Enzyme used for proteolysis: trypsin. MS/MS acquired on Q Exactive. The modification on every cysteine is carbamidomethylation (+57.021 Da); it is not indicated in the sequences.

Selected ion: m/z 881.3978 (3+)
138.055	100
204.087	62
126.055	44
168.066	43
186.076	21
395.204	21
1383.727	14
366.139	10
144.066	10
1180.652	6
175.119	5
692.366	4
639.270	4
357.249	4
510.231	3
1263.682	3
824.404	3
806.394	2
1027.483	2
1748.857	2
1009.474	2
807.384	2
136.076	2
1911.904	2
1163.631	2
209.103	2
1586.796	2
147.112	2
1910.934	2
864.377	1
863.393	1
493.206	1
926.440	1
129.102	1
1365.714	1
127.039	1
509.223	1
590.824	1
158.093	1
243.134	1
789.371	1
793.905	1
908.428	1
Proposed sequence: HAN[+1460.5288]WTLTPLK picked at isotope +1 (probable)
Mods: an N-glycan of composition HexNAc4Hex4 on N3 | Molecular formula: C111H177N19O54 | Theoretical neutral mass: 2640.1688 Da | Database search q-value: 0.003 | Measured neutral mass: 2641.172 Da (M+1 peak)
Fragment ions: y1-H2O = 129.102, HexNAc fragment = 138.055, HexNAc fragment = 144.066, y1 = 147.112, HexNAc-2H2O = 168.066, HexNAc-H2O = 186.076, HexNAc = 204.087, b2 = 209.103, y3 = 357.249, HexHexNAc = 366.139, b4 = 509.223, b4 M+1 = 510.231, Y0^2 = 590.824, Y1^2 = 692.366, Y2^2 = 793.905, b7-H2O = 806.394, b7-NH3 = 807.384, b7 = 824.404, Y0 = 1180.652, Y1 = 1383.727, Y2 = 1586.796, Y3 = 1748.857